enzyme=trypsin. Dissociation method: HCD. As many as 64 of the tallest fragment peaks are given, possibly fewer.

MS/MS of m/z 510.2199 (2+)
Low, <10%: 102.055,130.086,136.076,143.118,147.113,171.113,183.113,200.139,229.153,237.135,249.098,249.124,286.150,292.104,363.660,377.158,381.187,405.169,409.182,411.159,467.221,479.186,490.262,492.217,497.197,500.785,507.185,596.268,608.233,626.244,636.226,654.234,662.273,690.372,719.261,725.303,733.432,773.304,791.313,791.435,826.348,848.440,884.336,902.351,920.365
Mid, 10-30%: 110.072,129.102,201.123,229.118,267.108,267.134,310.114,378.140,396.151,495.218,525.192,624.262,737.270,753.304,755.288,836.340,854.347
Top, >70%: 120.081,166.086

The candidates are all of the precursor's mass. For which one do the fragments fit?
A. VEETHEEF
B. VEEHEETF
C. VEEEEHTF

Best fit: B

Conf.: confident, 99%
Identified fragments:
102.055	immonium E
110.072	immonium H
120.081	immonium F
166.086	y1
201.123	a2
229.118	b2
249.098	internal EH-H2O
249.124	y2-H2O
267.108	internal EH
267.134	y2
377.158	b6^2+
378.140	internal EEH-H2O
396.151	internal EEH
467.221	a4
495.218	b4
497.197	internal HEET
525.192	internal EEHE
596.268	a5
624.262	b5
662.273	y5
753.304	b6
773.304	y6-H2O
791.313	y6
836.340	b7-H2O
854.347	b7
902.351	y7-H2O
920.365	y7